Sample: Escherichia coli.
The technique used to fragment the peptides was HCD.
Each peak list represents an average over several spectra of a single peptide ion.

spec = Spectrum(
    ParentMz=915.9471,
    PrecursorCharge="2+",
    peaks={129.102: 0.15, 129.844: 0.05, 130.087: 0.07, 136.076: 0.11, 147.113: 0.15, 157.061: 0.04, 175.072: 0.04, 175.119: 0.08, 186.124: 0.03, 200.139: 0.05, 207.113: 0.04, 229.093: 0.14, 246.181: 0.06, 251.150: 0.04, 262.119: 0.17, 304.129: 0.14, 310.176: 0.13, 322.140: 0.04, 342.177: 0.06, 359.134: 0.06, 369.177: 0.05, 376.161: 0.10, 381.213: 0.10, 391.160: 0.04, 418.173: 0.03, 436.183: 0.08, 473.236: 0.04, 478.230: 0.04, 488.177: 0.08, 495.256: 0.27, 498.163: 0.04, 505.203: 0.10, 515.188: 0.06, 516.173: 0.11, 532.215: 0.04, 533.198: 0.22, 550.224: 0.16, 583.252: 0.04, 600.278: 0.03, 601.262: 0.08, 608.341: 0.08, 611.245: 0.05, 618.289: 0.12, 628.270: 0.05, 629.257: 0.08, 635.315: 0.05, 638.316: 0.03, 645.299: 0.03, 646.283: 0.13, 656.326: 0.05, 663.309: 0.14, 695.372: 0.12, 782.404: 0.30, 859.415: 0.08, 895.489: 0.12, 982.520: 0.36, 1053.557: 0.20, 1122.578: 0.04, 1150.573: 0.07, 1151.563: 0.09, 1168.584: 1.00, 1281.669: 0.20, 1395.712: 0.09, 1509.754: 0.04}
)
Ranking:
#1 SSFNNIN[Deamidated]ASISSINAYK | 0.99
Theoretical neutral mass: 1829.8796 Da
Share of listed intensity explained: 77%
Organism: Escherichia coli
Order not fixed by the main ion series: none
What each peak is:
* 1168.584 = y11
* 982.520 = y9
* 782.404 = y7
* 495.256 = y4
* 533.198 = b5-NH3
* 1053.557 = y10
* 1281.669 = y12
* 262.119 = int. FN
* 550.224 = b5
* 129.102 = y1-H2O
* 147.113 = y1
* 304.129 = b3-H2O
* 663.309 = b6
* 229.093 = int. NN
* 310.176 = y2
* 646.283 = b6-NH3
* 895.489 = y8
* 695.372 = y6
* 136.076 = Y immonium
* 381.213 = y3
* 376.161 = int. FNN
* 1395.712 = y13
* 1151.563 = y11-NH3
* 436.183 = b4
* 608.341 = y5
* 1150.573 = y11-H2O
* 130.087 = y1-NH3
* 342.177 = int. NNI
* 635.315 = a6
* 478.230 = y4-NH3
* 175.072 = b2
* 532.215 = b5-H2O
* 1509.754 = y14
* 322.140 = b3
* 157.061 = b2-H2O
* 645.299 = b6-H2O
* 418.173 = b4-H2O